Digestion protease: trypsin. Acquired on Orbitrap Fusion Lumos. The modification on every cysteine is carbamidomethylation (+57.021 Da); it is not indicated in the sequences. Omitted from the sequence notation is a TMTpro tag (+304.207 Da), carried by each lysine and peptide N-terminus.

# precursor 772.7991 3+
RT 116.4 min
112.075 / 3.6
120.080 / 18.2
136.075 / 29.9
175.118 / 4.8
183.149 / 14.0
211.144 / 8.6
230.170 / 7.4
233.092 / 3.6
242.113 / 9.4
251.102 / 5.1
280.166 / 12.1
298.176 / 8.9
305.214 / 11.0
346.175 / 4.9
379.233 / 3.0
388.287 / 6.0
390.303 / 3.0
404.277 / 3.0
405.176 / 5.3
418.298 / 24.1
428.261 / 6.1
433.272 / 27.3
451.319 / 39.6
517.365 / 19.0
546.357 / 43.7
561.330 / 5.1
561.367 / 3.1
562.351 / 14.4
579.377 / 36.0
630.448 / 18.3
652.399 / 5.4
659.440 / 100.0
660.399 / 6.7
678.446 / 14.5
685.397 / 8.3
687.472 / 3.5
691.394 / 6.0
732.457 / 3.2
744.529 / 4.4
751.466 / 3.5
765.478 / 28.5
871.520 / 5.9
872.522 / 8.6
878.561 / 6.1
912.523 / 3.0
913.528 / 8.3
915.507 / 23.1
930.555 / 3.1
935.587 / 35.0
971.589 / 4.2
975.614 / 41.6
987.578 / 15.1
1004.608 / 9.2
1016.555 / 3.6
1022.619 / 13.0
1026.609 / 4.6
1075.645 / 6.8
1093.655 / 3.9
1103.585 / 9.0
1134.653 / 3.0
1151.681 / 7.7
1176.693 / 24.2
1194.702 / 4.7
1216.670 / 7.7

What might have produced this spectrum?
QILLYSATFPLSVQK [very high, 99%]

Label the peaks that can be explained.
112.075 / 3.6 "unknown"
120.080 / 18.2 "immonium F"
136.075 / 29.9 "immonium Y"
175.118 / 4.8 "unknown"
183.149 / 14.0 "internal PL-28"
211.144 / 8.6 "internal PL"
230.170 / 7.4 "unknown"
233.092 / 3.6 "internal YS-18"
242.113 / 9.4 "unknown"
251.102 / 5.1 "internal YS"
280.166 / 12.1 "internal PLS-18"
298.176 / 8.9 "internal PLS"
305.214 / 11.0 "tag ion"
346.175 / 4.9 "internal TFP"
379.233 / 3.0 "unknown"
388.287 / 6.0 "unknown"
390.303 / 3.0 "unknown"
404.277 / 3.0 "unknown"
405.176 / 5.3 "unknown"
418.298 / 24.1 "unknown"
428.261 / 6.1 "unknown"
433.272 / 27.3 "b1"
451.319 / 39.6 "y1"
517.365 / 19.0 "unknown"
546.357 / 43.7 "b2"
561.330 / 5.1 "unknown"
561.367 / 3.1 "y2-18"
562.351 / 14.4 "y2-17"
579.377 / 36.0 "y2"
630.448 / 18.3 "unknown"
652.399 / 5.4 "unknown"
659.440 / 100.0 "b3"
660.399 / 6.7 "unknown"
678.446 / 14.5 "y3"
685.397 / 8.3 "unknown"
687.472 / 3.5 "unknown"
691.394 / 6.0 "unknown"
732.457 / 3.2 "unknown"
744.529 / 4.4 "unknown"
751.466 / 3.5 "unknown"
765.478 / 28.5 "y4"
871.520 / 5.9 "unknown"
872.522 / 8.6 "unknown"
878.561 / 6.1 "y5"
912.523 / 3.0 "unknown"
913.528 / 8.3 "unknown"
915.507 / 23.1 "unknown"
930.555 / 3.1 "unknown"
935.587 / 35.0 "b5"
971.589 / 4.2 "unknown"
975.614 / 41.6 "y6"
987.578 / 15.1 "unknown"
1004.608 / 9.2 "b6-18"
1016.555 / 3.6 "unknown"
1022.619 / 13.0 "b6"
1026.609 / 4.6 "unknown"
1075.645 / 6.8 "b7-18"
1093.655 / 3.9 "b7"
1103.585 / 9.0 "unknown"
1134.653 / 3.0 "unknown"
1151.681 / 7.7 "unknown"
1176.693 / 24.2 "b8-18"
1194.702 / 4.7 "b8"
1216.670 / 7.7 "unknown"

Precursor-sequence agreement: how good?
From the calculated m/z, 772.7989, an error of +0.2 ppm follows.

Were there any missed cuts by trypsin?
Missed sites: 0.

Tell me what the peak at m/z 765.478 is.
The peak at m/z 765.478 belongs to y4, i.e. the last 4 residues (SVQK), charge 1+.

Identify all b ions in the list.
b1, b2, b3, b5, b6, b7 and b8.